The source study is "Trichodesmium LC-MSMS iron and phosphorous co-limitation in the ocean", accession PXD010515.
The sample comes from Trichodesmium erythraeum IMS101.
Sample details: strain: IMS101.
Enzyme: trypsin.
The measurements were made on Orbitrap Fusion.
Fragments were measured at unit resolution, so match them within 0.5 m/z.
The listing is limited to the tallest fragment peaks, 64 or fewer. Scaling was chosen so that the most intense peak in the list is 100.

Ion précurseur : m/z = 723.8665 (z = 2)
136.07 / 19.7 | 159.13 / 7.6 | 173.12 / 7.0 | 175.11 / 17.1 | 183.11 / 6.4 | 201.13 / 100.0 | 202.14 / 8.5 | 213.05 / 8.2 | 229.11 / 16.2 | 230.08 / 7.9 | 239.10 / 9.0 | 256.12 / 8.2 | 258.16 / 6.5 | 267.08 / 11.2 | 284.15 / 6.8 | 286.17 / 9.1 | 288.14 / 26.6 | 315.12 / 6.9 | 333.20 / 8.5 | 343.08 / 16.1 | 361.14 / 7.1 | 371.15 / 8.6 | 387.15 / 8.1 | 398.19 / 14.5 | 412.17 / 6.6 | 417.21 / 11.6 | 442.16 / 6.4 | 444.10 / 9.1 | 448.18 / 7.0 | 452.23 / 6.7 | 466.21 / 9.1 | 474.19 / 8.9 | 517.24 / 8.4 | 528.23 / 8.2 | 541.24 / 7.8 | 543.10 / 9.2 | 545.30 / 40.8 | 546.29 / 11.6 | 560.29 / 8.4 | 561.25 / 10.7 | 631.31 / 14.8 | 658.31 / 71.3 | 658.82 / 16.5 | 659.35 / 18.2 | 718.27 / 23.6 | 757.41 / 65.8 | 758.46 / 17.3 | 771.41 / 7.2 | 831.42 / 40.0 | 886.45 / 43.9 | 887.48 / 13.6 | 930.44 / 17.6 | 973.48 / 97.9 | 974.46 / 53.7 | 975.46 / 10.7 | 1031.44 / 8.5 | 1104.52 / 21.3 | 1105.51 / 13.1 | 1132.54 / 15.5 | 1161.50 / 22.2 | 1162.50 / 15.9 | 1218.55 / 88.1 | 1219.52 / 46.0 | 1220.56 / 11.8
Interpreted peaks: y1 (175.11), a2 (201.13), b2 (229.11), a3 (258.16), b3 (286.17), y2 (288.14), a4 (315.12), b4 (343.08), y3 (417.21), b5 (474.19), y4-NH3 (528.23), b6-H2O (543.10), y4 (545.30), y4+i (546.29), b6 (561.25), y5 (658.31), y6 (757.41), y6+i (758.46), b8-H2O (771.41), y7 (886.45), y7+i (887.48), y8 (973.48), y8+i (974.46), y9 (1104.52), y9+i (1105.51), y10 (1161.50), y10+i (1162.50), y11 (1218.55), y11+i (1219.52)
Top candidate: DIGGMSEVIQELR
Assignment confidence: secure
Lower-ranked matches: none
Modified residues: none; Formula: C60H103N17O22S; Precursor error: +0.0 ppm; Intensity explained: 69%; Protein match: Vesicle-fusing ATPase (Tery_2337, Q112L7); Protein's organism: Trichodesmium erythraeum; Measured neutral mass: 1445.718 Da